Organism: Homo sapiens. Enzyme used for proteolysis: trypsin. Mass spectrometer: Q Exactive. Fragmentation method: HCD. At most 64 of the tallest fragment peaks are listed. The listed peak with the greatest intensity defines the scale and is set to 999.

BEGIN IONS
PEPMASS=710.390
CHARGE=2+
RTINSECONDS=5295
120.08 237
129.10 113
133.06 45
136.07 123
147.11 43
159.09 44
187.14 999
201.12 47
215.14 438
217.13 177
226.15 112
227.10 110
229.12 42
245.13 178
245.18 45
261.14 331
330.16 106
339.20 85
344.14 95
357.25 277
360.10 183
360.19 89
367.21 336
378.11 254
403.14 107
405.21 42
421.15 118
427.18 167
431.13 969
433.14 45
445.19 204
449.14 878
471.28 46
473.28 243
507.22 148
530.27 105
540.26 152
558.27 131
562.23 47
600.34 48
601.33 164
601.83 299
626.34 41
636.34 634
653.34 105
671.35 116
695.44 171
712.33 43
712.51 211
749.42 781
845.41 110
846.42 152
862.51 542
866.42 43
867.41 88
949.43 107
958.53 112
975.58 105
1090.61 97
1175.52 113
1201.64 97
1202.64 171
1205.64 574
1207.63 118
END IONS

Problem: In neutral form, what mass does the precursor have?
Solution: The m/z less the proton mass (1.00728), all multiplied by 2, is 1418.765 Da.

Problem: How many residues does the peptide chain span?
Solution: A total of 12 residues.

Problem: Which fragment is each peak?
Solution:
m/z 136.07: Imm-Y
m/z 187.14: a2
m/z 201.12: internal-LD-CO
m/z 215.14: b2
m/z 229.12: internal-LD
m/z 330.16: b3
m/z 344.14: internal-LDD
m/z 360.19: y3
m/z 427.18: b4-H2O
m/z 445.19: b4
m/z 473.28: y4
m/z 530.27: a5
m/z 540.26: b5-H2O
m/z 558.27: b5
m/z 636.34: y5
m/z 653.34: b6-H2O
m/z 671.35: b6
m/z 749.42: y6
m/z 862.51: y7
m/z 1090.61: y9
m/z 1205.64: y10

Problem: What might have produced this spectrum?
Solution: TLDDLLLYINAR
Assignment confidence: almost certain

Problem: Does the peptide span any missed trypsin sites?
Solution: No, none.

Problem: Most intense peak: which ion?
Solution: That peak, m/z 187.14, is a2: the first 2 residues (TL), charge 1+, minus CO.

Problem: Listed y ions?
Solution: y3, y4, y5, y6, y7, y9 and y10.